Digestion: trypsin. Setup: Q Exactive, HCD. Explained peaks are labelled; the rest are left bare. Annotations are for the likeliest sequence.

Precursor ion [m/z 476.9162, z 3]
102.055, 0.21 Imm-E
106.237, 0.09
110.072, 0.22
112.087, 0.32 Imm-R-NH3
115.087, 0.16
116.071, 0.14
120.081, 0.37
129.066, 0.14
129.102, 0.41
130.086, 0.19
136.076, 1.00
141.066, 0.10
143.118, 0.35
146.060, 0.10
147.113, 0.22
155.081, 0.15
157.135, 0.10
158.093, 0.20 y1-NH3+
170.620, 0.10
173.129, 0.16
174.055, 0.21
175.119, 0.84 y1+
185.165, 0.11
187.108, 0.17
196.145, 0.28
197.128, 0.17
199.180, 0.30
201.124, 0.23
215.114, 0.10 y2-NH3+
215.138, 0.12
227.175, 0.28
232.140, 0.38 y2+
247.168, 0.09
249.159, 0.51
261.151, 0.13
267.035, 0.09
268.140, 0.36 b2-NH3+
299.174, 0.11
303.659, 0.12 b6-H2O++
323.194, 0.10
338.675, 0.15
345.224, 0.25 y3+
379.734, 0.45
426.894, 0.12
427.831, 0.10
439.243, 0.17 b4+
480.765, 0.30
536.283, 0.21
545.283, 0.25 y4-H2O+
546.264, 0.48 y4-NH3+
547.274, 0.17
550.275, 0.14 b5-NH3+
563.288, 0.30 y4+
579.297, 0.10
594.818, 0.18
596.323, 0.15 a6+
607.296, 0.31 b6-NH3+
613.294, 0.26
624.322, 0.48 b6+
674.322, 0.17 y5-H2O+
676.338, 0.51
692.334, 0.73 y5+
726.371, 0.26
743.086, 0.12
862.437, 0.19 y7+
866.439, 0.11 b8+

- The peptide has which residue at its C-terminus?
  Arginine, written R.

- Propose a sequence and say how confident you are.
  QRPGQGLEW[Dioxidation]IGR
Reliability: 90%

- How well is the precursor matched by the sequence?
  The theoretical value, m/z 476.9163, yields a relative error of -0.1 ppm.

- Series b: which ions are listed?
  b4, b6 and b8.

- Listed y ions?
  y1, y2, y3, y4, y5 and y7.

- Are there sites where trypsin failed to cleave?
  No site was missed.